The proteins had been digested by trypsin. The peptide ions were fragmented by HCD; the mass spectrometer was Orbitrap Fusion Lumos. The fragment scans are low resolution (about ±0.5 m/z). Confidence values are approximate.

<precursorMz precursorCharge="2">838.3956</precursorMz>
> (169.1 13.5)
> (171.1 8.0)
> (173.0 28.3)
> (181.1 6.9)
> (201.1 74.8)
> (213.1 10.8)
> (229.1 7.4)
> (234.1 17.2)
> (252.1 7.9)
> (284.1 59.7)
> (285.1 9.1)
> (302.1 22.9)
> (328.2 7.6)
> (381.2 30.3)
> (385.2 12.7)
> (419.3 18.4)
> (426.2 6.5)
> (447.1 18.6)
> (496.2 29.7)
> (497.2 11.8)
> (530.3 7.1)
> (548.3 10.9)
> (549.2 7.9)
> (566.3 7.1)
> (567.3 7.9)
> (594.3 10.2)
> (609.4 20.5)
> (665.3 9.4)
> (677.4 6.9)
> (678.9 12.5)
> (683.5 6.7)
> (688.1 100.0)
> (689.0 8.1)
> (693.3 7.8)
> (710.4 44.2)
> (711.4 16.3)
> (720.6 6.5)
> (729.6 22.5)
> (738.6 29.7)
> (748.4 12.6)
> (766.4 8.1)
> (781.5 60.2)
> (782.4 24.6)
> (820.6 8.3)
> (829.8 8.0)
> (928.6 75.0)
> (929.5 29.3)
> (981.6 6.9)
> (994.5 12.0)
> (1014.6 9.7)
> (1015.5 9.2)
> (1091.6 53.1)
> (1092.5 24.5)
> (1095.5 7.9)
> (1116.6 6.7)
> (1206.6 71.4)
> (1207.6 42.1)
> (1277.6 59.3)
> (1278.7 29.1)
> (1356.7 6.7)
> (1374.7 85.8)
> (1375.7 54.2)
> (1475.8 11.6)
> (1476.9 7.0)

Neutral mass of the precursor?
With 1.00728 as the proton mass, (m/z − 1.00728) × 2 = 1674.777 Da.

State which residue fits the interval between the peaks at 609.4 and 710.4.
Taking the difference yields 101.0, in agreement with threonine (T), residue mass 101.0.

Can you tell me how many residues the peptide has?
Residue count: 15.

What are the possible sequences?
* AETPADYFATLDFSK 0.99

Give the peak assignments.
y2 234.1, y3 381.2, y4 496.2, y5 609.4, y6 710.4, y7 781.5, y8 928.6, y9 1091.6, y10 1206.6, y11 1277.6, y12 1374.7, y12²⁺ 688.1, y13 1475.8, y13²⁺ 738.6, b2 201.1, b3 302.1, b7 748.4, y6-NH3 693.3, y12-H2O 1356.7, y12-H2O²⁺ 678.9, y13-H2O²⁺ 729.6, b3-H2O 284.1, b6-H2O 567.3, a2 173.0, y4 13C 497.2, y6 13C 711.4, y7 13C 782.4, y8 13C 929.5, y9 13C 1092.5, y10 13C 1207.6, y11 13C 1278.7, y12 13C 1375.7, y13 13C 1476.9

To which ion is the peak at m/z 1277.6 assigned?
m/z 1277.6, ion y11, the last 11 residues (ADYFATLDFSK), charge 1+.

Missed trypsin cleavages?
Missed sites: 0.